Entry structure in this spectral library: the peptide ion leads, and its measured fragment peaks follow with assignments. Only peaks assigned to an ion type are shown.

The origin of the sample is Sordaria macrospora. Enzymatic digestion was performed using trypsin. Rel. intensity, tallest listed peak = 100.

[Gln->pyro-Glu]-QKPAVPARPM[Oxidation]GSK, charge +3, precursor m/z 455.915
129.103 : 87 (y1-H2O+)
130.087 : 3 (y1-NH3+)
143.118 : 4 (internal-AV-CO)
147.113 : 4 (y1+)
169.097 : 66 (b3++)
171.113 : 1 (internal-AV)
222.124 : 14 (b2-H2O+)
223.108 : 1 (b2-NH3+)
234.144 : 2 (y2+)
240.134 : 38 (b2+)
254.151 : 1 (b5++)
268.166 : 23 (internal-PAV)
325.200 : 1 (internal-PAR)
337.187 : 2 (b3+)
339.204 : 2 (internal-AVPA)
376.206 : 11 (y11+++)
380.226 : 2 (a4+)
408.224 : 2 (b4+)
434.580 : 1 (precursor-CH4SO+++)
447.761 : 5 (y9-CH4SO++)
471.253 : 1 (y5-CH4SO+)
479.298 : 2 (a5+)
479.762 : 11 (y9++)
507.292 : 4 (b5+)
515.281 : 6 (y10++)
535.254 : 2 (y5+)
554.796 : 1 (y11-H2O++)
626.308 : 1 (internal-PARPM[Oxidation]G)
762.388 : 2 (y7+)
795.448 : 36 (y8-CH4SO+)
841.433 : 6 (y8-H2O+)
859.444 : 100 (y8+)
894.516 : 3 (y9-CH4SO+)
958.517 : 6 (y9+)
965.551 : 1 (y10-CH4SO+)
1029.550 : 4 (y10+)
1062.605 : 21 (y11-CH4SO+)
1126.603 : 35 (y11+)
Confidence: 99%

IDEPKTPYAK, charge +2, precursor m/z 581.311
84.045 : 3 (E-H2O immonium)
84.081 : 36 (K-NH3 immonium)
86.097 : 86 (L/I immonium)
102.055 : 7 (E immonium)
129.102 : 75 (y1-H2O+)
130.086 : 29 (y1-NH3+)
136.076 : 5 (Y immonium)
147.113 : 47 (y1+)
200.139 : 7 (y2-H2O+)
201.123 : 26 (a2+)
217.082 : 6 (internal-DE-CO)
218.150 : 27 (y2+)
226.155 : 20 (internal-PK)
229.118 : 80 (b2+)
245.078 : 17 (internal-DE)
330.165 : 4 (a3+)
358.160 : 16 (b3+)
381.212 : 5 (y3+)
393.729 : 4 (y7-H2O++)
402.734 : 40 (y7++)
458.252 : 84 (y8-H2O++)
478.266 : 54 (y4+)
516.254 : 5 (y9-NH3++)
524.769 : 37 (y9++)
561.301 : 9 (y5-H2O+)
579.314 : 27 (y5+)
587.320 : 4 (internal-PKTPY)
658.358 : 14 (internal-PKTPYA)
684.358 : 17 (b6+)
707.407 : 13 (y6+)
804.461 : 100 (y7+)
933.503 : 17 (y8+)
944.465 : 5 (b8+)
1015.500 : 7 (b9+)
1048.531 : 31 (y9+)
Confidence: 99%

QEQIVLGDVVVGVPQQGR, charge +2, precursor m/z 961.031
175.119 : 5 (y1+)
185.165 : 3 (internal-IV-CO)
213.160 : 5 (internal-IV)
230.113 : 3 (a2+)
232.140 : 4 (y2+)
240.098 : 5 (b2-H2O+)
241.081 : 4 (b2-NH3+)
242.150 : 3 (internal-QI)
258.108 : 10 (b2+)
341.218 : 5 (internal-QIV)
353.181 : 3 (internal-EQI-H2O)
368.158 : 10 (b3-H2O+)
369.140 : 29 (b3-NH3+)
371.192 : 3 (internal-EQI)
386.167 : 34 (b3+)
471.256 : 3 (a4+)
481.240 : 9 (b4-H2O+)
482.225 : 30 (b4-NH3+)
499.250 : 21 (b4+)
568.286 : 7 (y5-NH3+)
580.309 : 7 (b5-H2O+)
581.291 : 21 (b5-NH3+)
585.312 : 100 (y5+)
598.321 : 15 (b5+)
684.375 : 8 (y6+)
694.376 : 11 (b6-NH3+)
711.398 : 9 (b6+)
741.399 : 49 (y7+)
840.468 : 33 (y8+)
939.536 : 34 (y9+)
952.522 : 9 (precursor-NH3++)
1038.606 : 27 (y10+)
1210.654 : 73 (y12+)
1323.737 : 49 (y13+)
Confidence: 99%